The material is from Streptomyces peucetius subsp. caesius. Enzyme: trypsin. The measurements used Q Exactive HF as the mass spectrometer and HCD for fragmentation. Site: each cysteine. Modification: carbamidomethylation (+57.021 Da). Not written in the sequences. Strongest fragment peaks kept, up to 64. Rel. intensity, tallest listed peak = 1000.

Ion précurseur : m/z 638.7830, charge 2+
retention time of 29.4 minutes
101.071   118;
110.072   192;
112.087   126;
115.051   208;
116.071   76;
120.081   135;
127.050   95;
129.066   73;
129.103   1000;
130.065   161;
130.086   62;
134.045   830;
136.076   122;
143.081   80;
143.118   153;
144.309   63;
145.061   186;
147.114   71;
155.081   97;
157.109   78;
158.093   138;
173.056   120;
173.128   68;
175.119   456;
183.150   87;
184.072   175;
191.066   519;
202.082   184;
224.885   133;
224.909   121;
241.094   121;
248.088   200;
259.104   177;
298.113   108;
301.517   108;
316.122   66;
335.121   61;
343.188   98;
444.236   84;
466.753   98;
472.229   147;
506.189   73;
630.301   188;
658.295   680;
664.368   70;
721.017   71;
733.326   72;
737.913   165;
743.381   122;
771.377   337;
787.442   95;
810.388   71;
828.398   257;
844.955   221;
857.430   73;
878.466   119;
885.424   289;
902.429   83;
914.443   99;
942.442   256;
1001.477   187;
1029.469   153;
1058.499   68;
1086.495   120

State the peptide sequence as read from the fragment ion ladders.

Neutral precursor mass: 1275.551 Da, from m/z 638.7830 at charge 2+.

y series, read from the C-terminus, starting from water plus a proton (19.018):
y1 134.045: +115.027 = D
y2 191.066: +57.021 = G
y3 248.088: +57.022 = G
y4 335.121: +87.033 = S
y? 506.189: +171.068 = possibly G + N (order not shown)
Step from the final y ion to the whole peptide (MH+): 770.37 = a gap, not read here

b series, N-terminal residue first, counted from a proton (1.007):
b2 343.188: +342.181 = possibly R + W (order not shown)
b3 472.229: +129.041 = E
b? 658.295: +186.066 = possibly W, or A + D, or E + G (order not shown)
b? 771.377: +113.082 = L/I
b? 828.398: +57.021 = G
b? 885.424: +57.026 = G
b? 942.442: +57.018 = G
b? 1029.469: +87.027 = S
b? 1086.495: +57.026 = G
From the final b ion to the whole peptide (MH+ minus water): 172.05 = possibly D + G (order not shown)

Together the steps give <gap 342.181>E<gap 186.066>LGGGSGGD, with each open stretch written as its mass. Read L as L or I.

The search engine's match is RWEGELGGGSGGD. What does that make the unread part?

- RW: calculated 342.180, observed 342.181
- GE: calculated 186.064, observed 186.066
The whole peptide comes to 1275.548 Da, against 1275.551 measured.

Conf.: 99%
What each peak is: imm. R-NH3 at 112.087; y1 at 134.045; y2-H2O at 173.056; int GGS-H2O at 184.072; y2 at 191.066; int GGS at 202.082; y3 at 248.088; int GGGS at 259.104; y4 at 335.121; b2 at 343.188; a3 at 444.236; b3 at 472.229; y7 at 506.189; a5 at 630.301; b5 at 658.295; a6 at 743.381; b6 at 771.377; b7-H2O at 810.388; b7 at 828.398; a8 at 857.430; b8 at 885.424; a9 at 914.443; b9 at 942.442; a10 at 1001.477; b10 at 1029.469; a11 at 1058.499; b11 at 1086.495